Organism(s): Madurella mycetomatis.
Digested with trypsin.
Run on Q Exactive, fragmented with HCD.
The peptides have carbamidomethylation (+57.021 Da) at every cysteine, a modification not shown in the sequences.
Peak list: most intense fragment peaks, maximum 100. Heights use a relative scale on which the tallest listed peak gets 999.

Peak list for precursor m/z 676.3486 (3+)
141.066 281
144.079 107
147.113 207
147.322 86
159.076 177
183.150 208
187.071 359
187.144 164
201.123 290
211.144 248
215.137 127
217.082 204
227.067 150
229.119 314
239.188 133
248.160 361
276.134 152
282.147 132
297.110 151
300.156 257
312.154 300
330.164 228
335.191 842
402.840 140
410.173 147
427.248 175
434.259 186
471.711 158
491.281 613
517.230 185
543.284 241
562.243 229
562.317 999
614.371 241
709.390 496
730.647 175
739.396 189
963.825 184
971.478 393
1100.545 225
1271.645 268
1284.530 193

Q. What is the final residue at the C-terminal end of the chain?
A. Lysine (K).

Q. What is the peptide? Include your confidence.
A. ADLDTLKGIEDFFAGVSTK
Probability correct: 0.99
Could also be: none in contention

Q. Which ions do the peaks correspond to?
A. 147.113 y_1, 159.076 a_2, 187.071 b_2, 187.144 TL-CO internal, 201.123 DL-CO internal, 215.137 TL internal, 217.082 DT internal, 229.119 DL internal, 248.160 y_2, 276.134 FAG internal, 282.147 b_3-H2O, 300.156 b_3, 312.154 LDT-H2O internal, 330.164 LDT internal, 335.191 y_3, 410.173 DFF internal, 434.259 y_4, 491.281 y_5, 562.317 y_6, 709.390 y_7, 739.396 b_7-H2O, 971.478 y_9

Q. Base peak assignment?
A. The identity of the m/z 562.317 peak is y_6: the last 6 residues (AGVSTK), charge 1+.

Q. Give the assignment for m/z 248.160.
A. mz=248.160; ion=y_2; description=the last 2 residues (TK), charge 1+

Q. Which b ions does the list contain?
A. b2 and b3.